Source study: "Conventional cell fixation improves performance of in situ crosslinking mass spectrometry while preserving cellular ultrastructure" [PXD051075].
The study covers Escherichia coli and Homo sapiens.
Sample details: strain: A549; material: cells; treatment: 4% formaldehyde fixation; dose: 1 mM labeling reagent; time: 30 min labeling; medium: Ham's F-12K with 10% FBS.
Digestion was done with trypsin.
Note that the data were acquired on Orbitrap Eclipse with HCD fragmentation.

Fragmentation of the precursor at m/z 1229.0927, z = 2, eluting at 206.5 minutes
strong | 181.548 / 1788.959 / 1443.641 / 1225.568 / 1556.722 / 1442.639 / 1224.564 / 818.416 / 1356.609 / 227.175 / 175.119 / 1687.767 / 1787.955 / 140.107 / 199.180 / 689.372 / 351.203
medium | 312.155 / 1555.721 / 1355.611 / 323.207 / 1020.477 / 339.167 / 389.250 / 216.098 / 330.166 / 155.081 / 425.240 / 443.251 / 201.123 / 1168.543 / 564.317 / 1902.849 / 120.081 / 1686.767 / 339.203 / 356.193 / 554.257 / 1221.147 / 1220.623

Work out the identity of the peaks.
m/z 175.119: y1 +R
m/z 389.250: y3 +LT
m/z 689.372: y6 +GGW
m/z 818.416: y7 +E
m/z 1020.477: y9 +SD
m/z 1224.564: y11 +GF
m/z 1355.611: y12 +M
m/z 1442.639: y13 +S
m/z 1555.721: y14 +L
m/z 1686.767: y15 +M
m/z 227.175: b2 +LI
m/z 443.251: b4 +ES
m/z 425.240: b4-H2O
m/z 199.180: a2
m/z 312.155: IES-H2O internal
m/z 330.166: IES internal
m/z 120.081: imm F
m/z 1225.568: y11 M+1
m/z 1443.641: y13 M+1
m/z 1687.767: y15 M+1

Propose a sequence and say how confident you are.
LIESLSQMLSMGFSDEGGWLTR
How sure: 99%
Also possible: nothing close

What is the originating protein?
Sequestosome-1 (SQSTM1, Q13501, Homo sapiens), residues 394 to 415.